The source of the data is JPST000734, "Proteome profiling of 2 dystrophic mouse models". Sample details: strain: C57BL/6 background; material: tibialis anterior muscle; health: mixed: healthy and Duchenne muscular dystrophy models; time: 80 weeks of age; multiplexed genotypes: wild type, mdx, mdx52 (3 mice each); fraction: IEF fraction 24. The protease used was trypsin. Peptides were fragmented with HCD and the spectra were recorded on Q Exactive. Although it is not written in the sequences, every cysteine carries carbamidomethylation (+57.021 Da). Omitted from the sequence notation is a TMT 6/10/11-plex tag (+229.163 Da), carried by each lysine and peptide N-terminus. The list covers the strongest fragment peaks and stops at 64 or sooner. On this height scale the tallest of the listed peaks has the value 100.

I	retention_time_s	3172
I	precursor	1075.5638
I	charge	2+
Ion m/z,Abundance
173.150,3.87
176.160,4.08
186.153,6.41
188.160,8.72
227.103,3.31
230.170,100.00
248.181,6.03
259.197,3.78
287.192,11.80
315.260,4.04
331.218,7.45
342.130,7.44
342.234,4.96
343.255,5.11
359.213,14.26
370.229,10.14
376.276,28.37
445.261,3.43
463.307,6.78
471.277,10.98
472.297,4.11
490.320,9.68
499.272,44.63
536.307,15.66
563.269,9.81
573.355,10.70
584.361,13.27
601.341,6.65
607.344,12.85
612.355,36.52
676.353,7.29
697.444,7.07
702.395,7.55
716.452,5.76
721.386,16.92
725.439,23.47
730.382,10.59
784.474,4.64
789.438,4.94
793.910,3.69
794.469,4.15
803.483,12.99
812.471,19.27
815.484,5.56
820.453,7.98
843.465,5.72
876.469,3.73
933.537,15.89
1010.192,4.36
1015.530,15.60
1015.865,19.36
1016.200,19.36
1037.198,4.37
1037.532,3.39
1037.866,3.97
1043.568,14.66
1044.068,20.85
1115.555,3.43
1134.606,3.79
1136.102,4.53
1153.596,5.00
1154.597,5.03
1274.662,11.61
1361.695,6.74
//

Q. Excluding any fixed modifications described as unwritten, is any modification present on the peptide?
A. Yes, namely oxidation on M2.

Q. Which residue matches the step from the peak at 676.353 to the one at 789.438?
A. With a residue mass of 113.084, leucine or isoleucine (L/I) matches the gap of 113.085.

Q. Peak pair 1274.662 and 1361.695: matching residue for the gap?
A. Difference 87.033, in line with serine (S) (residue mass 87.032).

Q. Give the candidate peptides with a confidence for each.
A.
1. GM[+15.9949]ELLSPEDLVNACK (0.99)

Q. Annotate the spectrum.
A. cleaved tag at 230.170, a1 at 259.197, b1 at 287.192, int PED at 342.130, b2-CH4SO at 370.229, y1 at 376.276, b3-CH4SO at 499.272, y2 at 536.307, b3 at 563.269, y3 at 607.344, b4-CH4SO at 612.355, b4 at 676.353, y4 at 721.386, b5-CH4SO at 725.439, b5 at 789.438, b6-CH4SO at 812.471, y5 at 820.453, b6 at 876.469, y6 at 933.537, precursor-CH4SO^2+ at 1043.568, precursor-CH4SO^2+ isotope at 1044.068, b9-CH4SO at 1153.596, b9-CH4SO isotope at 1154.597, y9 at 1274.662, y10 at 1361.695

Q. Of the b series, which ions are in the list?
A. b1, b3, b4, b5 and b6.

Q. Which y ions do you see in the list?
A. y1, y2, y3, y4, y5, y6, y9 and y10.